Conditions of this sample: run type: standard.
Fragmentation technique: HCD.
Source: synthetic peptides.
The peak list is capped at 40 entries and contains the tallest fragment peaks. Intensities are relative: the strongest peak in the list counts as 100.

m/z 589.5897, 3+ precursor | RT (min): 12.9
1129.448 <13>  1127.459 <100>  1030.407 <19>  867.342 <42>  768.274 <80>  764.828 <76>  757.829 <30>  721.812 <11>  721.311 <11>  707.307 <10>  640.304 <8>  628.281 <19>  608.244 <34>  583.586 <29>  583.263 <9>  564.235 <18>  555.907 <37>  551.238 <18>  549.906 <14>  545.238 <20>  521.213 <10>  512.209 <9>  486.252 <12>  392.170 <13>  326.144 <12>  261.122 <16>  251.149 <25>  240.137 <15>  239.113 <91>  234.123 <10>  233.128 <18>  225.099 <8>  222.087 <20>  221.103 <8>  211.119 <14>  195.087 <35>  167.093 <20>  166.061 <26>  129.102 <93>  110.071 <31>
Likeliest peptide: THSGEKPYVC[Carbamidomethyl]SEC[Carbamidomethyl]GR
P(correct): 99%
Competing matches: n/a
Chemical formula: C71H111N23O26S2
Precursor mass error: -2.2 ppm
Fragment ions: 110.07: H immonium; 211.12: a2; 221.10: b2-H2O; 225.10: HS internal; 233.13: PY-CO internal; 239.11: b2; 261.12: PY internal; 326.14: b3; 392.17: y3; 512.21: b5; 521.21: y4; 555.91: y14^3; 564.24: y9^2; 583.59: precursor-H2O^3; 608.24: y5; 628.28: y10^2; 640.30: b6; 721.31: y12^2; 721.81: y12^2+i; 764.83: y13^2; 768.27: y6; 867.34: y7; 1030.41: y8; 1127.46: y9